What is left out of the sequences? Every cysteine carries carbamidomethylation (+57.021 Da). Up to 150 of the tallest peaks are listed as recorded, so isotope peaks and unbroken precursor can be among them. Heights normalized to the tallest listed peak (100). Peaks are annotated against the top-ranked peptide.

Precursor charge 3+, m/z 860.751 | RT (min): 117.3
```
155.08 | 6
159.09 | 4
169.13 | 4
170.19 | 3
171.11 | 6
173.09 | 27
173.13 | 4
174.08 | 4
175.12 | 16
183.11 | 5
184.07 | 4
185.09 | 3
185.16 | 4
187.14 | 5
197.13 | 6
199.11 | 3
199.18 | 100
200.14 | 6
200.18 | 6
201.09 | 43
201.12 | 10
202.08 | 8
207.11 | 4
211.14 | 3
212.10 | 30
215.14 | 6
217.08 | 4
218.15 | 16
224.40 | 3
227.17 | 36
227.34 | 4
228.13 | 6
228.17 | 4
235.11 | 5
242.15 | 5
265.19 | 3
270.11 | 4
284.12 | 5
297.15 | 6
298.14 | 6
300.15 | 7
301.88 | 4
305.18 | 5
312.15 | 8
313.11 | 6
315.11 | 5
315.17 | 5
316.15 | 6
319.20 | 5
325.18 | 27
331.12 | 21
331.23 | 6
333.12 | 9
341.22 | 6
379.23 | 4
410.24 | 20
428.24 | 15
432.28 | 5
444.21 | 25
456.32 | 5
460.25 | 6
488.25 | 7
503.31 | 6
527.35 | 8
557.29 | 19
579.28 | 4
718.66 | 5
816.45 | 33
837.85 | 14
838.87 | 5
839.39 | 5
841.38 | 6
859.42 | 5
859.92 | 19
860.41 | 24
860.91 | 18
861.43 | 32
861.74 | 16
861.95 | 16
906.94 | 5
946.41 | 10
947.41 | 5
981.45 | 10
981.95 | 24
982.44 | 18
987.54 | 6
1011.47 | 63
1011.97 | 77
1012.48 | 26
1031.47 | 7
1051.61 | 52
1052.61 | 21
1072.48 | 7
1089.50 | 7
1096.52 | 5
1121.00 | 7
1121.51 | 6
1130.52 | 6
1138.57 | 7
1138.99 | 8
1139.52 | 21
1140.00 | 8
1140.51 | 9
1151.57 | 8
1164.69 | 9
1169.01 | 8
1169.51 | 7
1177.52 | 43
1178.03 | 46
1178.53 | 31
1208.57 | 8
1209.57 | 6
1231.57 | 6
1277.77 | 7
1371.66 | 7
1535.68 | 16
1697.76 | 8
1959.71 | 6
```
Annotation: y2 +AK at 218.15, y3 +I at 331.23, y4 +T at 432.28, y5 +A at 503.31, y12 at 1208.57, y13 +Y at 1371.66, y15 +YY at 1697.76, y18++ +PNI at 1011.47, y21++ +NSM at 1177.52, b2 +LI at 227.17, b3 +N at 341.22, b4 +S at 428.24, y2-H2O at 200.14, y2-NH3 at 201.12, y21-NH3++ at 1169.01, b4-H2O at 410.24, a2 at 199.18, int. NSM-H2O at 315.11, int. PNI at 325.18, int. NSM at 333.12, int. PNIY at 488.25, a2 M+1 at 200.18, y18++ M+1 at 1011.97, y18++ M+2 at 1012.48, y21-NH3++ M+1 at 1169.51, y21++ M+1 at 1178.03, y21++ M+2 at 1178.53, y12 M+1 at 1209.57
Peptide: LINSMPNIYYYAANNPSEATIAK + a sodium ion in place of a proton (+21.982 Da) (site open) (high)
Neutral mass: 2579.231 Da

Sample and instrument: Proteolytic enzyme: trypsin. Instrument: Q Exactive (fragmentation by HCD).